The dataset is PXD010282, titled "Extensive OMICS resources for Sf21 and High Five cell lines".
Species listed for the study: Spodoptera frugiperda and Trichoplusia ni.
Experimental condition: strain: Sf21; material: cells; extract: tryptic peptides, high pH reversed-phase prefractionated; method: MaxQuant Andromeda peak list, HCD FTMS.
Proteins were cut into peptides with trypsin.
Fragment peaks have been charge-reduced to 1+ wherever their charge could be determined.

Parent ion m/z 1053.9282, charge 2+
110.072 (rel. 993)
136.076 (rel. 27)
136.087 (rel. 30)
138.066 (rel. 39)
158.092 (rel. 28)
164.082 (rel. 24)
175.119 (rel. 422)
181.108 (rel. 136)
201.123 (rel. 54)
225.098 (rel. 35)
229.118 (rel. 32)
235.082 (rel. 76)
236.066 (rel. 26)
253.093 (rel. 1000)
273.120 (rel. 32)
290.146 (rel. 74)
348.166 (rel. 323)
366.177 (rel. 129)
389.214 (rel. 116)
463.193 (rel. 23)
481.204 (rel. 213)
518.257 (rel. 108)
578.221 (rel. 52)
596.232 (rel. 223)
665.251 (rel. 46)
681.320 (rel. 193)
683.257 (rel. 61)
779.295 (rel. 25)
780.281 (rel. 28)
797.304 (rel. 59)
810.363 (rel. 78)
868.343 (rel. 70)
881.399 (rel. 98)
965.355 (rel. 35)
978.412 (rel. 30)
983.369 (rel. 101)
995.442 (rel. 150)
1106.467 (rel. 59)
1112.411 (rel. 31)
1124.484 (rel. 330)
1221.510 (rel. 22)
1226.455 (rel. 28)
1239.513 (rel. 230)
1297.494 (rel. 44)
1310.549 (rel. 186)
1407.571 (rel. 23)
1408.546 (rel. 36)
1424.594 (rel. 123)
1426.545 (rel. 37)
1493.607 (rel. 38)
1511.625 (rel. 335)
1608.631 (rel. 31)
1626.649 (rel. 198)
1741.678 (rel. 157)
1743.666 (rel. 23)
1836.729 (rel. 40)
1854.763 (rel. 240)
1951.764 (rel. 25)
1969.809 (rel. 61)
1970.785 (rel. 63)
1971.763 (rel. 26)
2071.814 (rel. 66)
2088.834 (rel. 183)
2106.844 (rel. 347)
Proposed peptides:
#1 HDLDDSNADENAEYEVDR [confident]
Modified residues: none
Molecular formula: C84H123N25O39
Theoretical neutral mass: 2105.8410 Da
Precursor mass error: +0.4 ppm
Explained intensity: 91%
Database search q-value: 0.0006
Interpreted peaks: [(175.12, "y1"), (290.15, "y2"), (389.21, "y3"), (518.26, "y4"), (681.32, "y5"), (810.36, "y6"), (881.40, "y7"), (995.44, "y8"), (1124.48, "y9"), (1239.51, "y10"), (1310.55, "y11"), (1424.59, "y12"), (1511.63, "y13"), (1626.65, "y14"), (1741.68, "y15"), (1854.76, "y16"), (253.09, "b2"), (366.18, "b3"), (481.20, "b4"), (596.23, "b5"), (683.26, "b6"), (797.30, "b7"), (868.34, "b8"), (983.37, "b9"), (1112.41, "b10"), (1226.46, "b11"), (1297.49, "b12"), (1426.55, "b13"), (158.09, "y1-NH3"), (273.12, "y2-NH3"), (978.41, "y8-NH3"), (1106.47, "y9-H2O"), (1221.51, "y10-H2O"), (1407.57, "y12-NH3"), (1493.61, "y13-H2O"), (1608.63, "y14-H2O"), (1951.76, "y17-H2O"), (235.08, "b2-H2O"), (348.17, "b3-H2O"), (463.19, "b4-H2O"), (578.22, "b5-H2O"), (665.25, "b6-H2O"), (779.30, "b7-H2O"), (780.28, "b7-NH3"), (965.36, "b9-H2O"), (225.10, "a2"), (2106.84, "prec"), (201.12, "int. DL-CO"), (229.12, "int. DL"), (110.07, "imm. H"), (136.08, "imm. Y")]